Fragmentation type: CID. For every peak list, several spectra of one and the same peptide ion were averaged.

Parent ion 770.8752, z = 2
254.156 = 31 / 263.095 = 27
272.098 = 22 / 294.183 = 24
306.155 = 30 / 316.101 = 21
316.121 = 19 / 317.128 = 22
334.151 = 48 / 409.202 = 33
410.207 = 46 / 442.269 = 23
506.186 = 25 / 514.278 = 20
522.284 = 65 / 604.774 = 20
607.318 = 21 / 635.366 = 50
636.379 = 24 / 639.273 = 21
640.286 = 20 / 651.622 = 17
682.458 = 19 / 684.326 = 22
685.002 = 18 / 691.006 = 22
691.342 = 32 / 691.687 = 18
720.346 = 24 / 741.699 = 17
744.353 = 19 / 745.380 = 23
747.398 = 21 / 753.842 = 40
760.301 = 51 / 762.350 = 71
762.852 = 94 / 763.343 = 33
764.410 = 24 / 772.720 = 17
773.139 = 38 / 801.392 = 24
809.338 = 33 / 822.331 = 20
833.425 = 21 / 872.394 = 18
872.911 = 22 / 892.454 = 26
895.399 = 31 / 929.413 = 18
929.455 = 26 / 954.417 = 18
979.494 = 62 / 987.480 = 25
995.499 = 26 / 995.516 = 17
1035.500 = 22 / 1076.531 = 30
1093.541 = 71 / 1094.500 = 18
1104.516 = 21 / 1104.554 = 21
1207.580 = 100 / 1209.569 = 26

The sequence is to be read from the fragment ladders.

A precursor at m/z 770.8752 with charge 2+ means a neutral mass of 1539.736 Da.

y series | from C-terminus | start H2O + H+ (19.018):
y2 294.183: +275.165 = a gap consistent with F + K
y3 409.202: +115.019 = D
y4 522.284: +113.082 = L/I
y5 635.366: +113.082 = L/I
y6 764.410: +129.044 = E
y7 892.454: +128.044 = Q
y8 979.494: +87.040 = S
y9 1093.541: +114.047 = N
y10 1207.580: +114.039 = N
Gap from the last y ion to MH+: 333.16 = a gap consistent with F + W

Sequence with mass gaps: <333.16>NNSQELLD<275.165>. L is written for L/I.

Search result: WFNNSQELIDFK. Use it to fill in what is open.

- WF: calculated 333.148, observed 333.16
- FK: calculated 275.163, observed 275.165
Calculated mass 1539.736 Da; observed 1539.736 Da.

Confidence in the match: 0.99
Peak assignments: y2 at 294.183, a2 at 306.155, int(NNS) at 316.121, b2 at 334.151, y3 at 409.202, y4 at 522.284, y5 at 635.366, y5 M+1 at 636.379, b6-NH3 at 760.301, precursor-NH3^2 at 762.350, precursor-NH3^2 M+1 at 762.852, precursor-NH3^2 M+2 at 763.343, y6 at 764.410, y7 at 892.454, y8 at 979.494, y9 at 1093.541, y10 at 1207.580